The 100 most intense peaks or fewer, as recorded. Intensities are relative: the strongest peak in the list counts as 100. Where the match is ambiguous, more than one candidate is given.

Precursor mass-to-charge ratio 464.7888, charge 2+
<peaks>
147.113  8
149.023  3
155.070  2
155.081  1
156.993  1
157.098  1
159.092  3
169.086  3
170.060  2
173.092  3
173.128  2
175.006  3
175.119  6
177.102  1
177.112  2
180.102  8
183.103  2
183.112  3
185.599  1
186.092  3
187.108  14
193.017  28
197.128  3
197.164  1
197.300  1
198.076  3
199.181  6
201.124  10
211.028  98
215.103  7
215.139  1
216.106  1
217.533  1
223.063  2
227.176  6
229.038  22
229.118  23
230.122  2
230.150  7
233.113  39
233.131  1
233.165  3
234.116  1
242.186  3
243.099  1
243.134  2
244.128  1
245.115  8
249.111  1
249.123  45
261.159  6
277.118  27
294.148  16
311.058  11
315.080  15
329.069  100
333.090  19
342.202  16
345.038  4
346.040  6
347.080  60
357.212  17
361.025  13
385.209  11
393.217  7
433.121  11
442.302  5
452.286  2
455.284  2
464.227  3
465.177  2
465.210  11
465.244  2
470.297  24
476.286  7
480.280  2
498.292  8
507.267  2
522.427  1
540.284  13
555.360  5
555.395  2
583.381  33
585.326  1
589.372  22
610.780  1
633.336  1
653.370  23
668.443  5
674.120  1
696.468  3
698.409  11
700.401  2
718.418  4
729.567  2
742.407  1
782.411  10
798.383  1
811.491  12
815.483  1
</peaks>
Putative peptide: LKDIILDV - high, 99%
Modified residues: none
Elemental formula: C43H77N9O13
Theoretical neutral mass: 927.5641 Da
Mass error: -1.1 ppm
Matched intensity: 15%
Protein match: RNA ligase 1 (Rlig1, Q8BHN7)
Residues: 320-327
Observed mass: 927.563 Da
Ion assignments: 233.11 is y(2)+ | 583.38 is b(5)+ | 470.30 is b(4)+ | 357.21 is b(3)+ | 811.49 is b(7)+ | 215.10 is y(2)-H2O+ | 442.30 is a(4)+ | 696.47 is b(6)+ | 242.19 is b(2)+ | 452.29 is b(4)-H2O+ | 815.48 is y(7)+ | 216.11 is y(2)-H2O+ iso1 | 234.12 is y(2)+ iso1

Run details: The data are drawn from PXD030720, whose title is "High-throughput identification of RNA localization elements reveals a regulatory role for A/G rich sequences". Organism(s): Mus musculus. Sample conditions: material: RNA pull-down eluate from differentiated neuronal cell lysate; extract: desthiobiotinylated RNA affinity purification. Digested with trypsin. MS/MS acquired on Q Exactive HF. Note that fragments of known charge are reported as if singly charged.